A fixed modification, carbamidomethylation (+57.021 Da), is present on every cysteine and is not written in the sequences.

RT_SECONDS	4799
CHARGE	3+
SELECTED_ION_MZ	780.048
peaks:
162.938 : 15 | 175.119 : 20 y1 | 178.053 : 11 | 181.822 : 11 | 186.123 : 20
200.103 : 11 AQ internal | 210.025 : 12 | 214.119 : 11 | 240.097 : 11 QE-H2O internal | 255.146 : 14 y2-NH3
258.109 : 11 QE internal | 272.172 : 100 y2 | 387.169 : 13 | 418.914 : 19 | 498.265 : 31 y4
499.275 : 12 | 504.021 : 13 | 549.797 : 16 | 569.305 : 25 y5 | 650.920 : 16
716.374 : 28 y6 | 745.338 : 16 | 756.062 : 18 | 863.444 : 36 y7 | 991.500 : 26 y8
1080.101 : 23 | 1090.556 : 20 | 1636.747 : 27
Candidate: EYVKEEAAVAQEQFFAPEPR
Estimated confidence: 0.90
Mods: none
Calculated monoisotopic mass: 2337.1277 Da
Share of listed intensity explained: 54%
Backbone bonds with an ion: 7 of 19
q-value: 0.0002
Neutral mass: 2337.122 Da

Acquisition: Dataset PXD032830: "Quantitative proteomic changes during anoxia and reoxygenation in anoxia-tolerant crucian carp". Sample details: organism: Carassius carassius. The peptides result from digestion with trypsin. Instrument for these spectra: Q Exactive.